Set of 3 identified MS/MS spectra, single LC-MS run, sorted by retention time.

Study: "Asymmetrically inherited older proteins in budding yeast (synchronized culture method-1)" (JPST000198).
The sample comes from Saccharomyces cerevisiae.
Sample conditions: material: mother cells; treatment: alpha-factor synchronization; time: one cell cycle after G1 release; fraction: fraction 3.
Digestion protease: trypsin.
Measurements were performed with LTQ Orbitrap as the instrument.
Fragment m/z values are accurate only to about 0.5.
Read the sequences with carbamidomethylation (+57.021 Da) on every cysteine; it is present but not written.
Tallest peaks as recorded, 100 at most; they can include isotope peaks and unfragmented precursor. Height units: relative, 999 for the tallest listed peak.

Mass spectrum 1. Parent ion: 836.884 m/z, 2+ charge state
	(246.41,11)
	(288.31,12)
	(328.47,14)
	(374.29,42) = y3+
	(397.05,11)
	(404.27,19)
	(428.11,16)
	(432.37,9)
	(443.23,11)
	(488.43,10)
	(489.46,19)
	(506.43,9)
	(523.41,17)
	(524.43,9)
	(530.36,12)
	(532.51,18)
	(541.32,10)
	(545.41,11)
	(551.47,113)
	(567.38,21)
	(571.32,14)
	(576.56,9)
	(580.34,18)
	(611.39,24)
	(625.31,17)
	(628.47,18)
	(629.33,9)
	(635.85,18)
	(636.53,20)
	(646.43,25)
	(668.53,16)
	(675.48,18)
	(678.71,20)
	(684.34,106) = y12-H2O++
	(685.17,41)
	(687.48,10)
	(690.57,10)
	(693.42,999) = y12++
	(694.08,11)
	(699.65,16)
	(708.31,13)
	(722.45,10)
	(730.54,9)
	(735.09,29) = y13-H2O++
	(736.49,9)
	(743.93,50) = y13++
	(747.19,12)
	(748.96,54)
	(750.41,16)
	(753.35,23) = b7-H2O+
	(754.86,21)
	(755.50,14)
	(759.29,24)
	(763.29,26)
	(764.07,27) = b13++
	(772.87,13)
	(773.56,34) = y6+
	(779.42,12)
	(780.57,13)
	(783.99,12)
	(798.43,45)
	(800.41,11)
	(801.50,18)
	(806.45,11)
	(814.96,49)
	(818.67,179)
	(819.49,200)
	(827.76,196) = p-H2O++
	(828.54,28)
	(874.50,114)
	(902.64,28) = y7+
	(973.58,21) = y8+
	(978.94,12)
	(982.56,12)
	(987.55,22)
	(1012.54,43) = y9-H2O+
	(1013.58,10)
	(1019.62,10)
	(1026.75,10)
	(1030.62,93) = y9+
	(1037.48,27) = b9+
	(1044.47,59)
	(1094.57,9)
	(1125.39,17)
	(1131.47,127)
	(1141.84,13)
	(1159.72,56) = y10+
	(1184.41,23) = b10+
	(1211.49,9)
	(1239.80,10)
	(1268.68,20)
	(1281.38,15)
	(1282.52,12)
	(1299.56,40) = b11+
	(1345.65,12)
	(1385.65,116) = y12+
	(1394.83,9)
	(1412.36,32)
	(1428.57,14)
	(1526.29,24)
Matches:
* WTPEEGAEHFDINK (0.99)
PTMs: none
Elemental formula: C75H105N19O25

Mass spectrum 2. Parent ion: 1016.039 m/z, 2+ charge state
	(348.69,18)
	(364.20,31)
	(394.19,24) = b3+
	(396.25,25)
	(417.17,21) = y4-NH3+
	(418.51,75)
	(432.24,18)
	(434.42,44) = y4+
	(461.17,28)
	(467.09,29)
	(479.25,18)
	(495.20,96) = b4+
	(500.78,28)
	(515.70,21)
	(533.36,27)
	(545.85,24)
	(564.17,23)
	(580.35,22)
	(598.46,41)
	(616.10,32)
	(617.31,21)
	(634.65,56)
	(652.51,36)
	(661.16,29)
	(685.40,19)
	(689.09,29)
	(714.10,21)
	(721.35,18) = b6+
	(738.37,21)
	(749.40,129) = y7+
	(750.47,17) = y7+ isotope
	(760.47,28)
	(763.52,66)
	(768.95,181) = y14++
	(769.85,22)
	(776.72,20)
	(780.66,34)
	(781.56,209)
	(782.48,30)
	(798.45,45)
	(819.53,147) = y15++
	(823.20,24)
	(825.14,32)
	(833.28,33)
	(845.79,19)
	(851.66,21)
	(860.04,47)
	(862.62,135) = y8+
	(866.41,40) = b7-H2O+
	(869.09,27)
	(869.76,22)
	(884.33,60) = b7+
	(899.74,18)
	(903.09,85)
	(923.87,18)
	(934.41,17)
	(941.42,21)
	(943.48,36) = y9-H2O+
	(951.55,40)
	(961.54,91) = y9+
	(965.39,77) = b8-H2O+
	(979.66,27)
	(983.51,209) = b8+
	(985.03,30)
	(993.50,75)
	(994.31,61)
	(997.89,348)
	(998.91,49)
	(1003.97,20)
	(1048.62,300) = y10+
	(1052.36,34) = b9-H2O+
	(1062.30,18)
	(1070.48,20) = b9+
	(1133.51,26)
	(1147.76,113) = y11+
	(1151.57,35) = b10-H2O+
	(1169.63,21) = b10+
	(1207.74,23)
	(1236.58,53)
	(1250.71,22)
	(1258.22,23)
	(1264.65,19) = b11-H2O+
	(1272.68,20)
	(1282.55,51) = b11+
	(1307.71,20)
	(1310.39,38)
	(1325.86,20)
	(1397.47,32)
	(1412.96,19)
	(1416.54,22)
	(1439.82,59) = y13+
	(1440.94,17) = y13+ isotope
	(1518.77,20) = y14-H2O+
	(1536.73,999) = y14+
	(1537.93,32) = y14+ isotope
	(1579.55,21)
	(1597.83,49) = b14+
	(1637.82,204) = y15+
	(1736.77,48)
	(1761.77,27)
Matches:
* FFVTPEYVSVLDSLSLSK (0.99)
PTMs: none
Elemental formula: C96H147N19O29

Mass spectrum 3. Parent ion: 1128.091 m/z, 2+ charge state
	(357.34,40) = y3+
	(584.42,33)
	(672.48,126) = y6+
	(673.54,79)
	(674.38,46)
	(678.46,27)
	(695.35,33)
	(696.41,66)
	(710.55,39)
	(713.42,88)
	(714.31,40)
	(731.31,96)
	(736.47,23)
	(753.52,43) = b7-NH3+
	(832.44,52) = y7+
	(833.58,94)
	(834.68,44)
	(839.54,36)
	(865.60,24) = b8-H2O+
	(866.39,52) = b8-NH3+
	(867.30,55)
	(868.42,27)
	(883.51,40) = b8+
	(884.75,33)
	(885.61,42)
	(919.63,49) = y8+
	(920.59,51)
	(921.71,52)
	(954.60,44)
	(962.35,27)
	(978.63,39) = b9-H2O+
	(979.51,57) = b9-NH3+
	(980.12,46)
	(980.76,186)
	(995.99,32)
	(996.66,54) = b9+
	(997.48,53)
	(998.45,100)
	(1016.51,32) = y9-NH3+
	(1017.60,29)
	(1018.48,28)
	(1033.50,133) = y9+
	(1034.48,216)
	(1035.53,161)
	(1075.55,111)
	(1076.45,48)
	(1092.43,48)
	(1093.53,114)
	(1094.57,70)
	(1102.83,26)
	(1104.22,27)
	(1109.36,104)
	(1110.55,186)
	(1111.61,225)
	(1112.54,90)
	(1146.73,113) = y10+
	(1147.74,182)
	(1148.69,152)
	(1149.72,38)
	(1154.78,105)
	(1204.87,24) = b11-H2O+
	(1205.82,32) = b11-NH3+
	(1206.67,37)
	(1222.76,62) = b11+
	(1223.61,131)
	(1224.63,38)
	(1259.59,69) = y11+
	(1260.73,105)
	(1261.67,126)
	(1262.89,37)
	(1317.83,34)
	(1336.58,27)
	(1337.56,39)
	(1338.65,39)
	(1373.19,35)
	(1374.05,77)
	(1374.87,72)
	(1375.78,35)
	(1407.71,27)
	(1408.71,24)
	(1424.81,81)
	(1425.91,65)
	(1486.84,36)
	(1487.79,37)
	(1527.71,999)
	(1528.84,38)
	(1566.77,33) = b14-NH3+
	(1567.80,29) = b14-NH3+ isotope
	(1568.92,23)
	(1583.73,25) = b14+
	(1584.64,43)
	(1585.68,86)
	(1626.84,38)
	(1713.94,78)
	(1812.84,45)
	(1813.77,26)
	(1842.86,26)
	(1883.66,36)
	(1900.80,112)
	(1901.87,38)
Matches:
* LNDIENALLILNSCPMSPLK (0.90)
PTMs: only the fixed ones
Elemental formula: C98H167N25O31S2